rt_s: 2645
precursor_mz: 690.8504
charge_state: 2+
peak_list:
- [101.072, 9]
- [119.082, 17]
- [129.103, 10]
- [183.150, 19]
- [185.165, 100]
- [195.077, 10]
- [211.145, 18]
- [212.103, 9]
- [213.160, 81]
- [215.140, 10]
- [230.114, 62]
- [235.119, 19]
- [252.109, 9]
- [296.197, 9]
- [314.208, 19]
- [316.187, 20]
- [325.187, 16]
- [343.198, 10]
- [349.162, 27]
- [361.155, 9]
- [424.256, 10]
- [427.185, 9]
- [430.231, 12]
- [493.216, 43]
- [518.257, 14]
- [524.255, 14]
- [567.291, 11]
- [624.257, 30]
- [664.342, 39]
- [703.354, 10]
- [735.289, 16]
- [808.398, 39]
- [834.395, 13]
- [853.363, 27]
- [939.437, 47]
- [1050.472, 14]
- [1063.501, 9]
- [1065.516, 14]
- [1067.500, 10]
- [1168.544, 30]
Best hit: VLTQMGSPHNPIS
Match confidence: 99%
Elemental formula: C59H97N17O19S | Calculated mass: 1379.6867 Da | Backbone bonds with an ion: 8 of 12 | Precursor neutral mass: 1379.686 Da
Fragment annotation: 185.165 [a2], 213.160 [b2], 230.114 [TQ internal], 939.437 [y9], 664.342 [y6], 808.398 [y8], 1168.544 [y11], 349.162 [PHN internal], 316.187 [y3], 183.150 [PI-CO internal], 235.119 [PH internal], 314.208 [b3], 211.145 [PI internal], 325.187 [NPI internal], 524.255 [b10-H2O++], 1065.516 [b10], 1050.472 [y10-NH3], 430.231 [y4], 567.291 [y5], 215.140 [LT internal], 424.256 [b4-H2O], 1067.500 [y10], 343.198 [LTQ internal], 296.197 [b3-H2O], 252.109 [HN internal], 212.103 [NP internal], 101.072 [Imm-Q], 361.155 [TQM internal]

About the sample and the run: Species: Homo sapiens. Conditions of this sample: material: bladder tissue; method: LC-MS/MS, Q Exactive HF. Acquired with HCD fragmentation.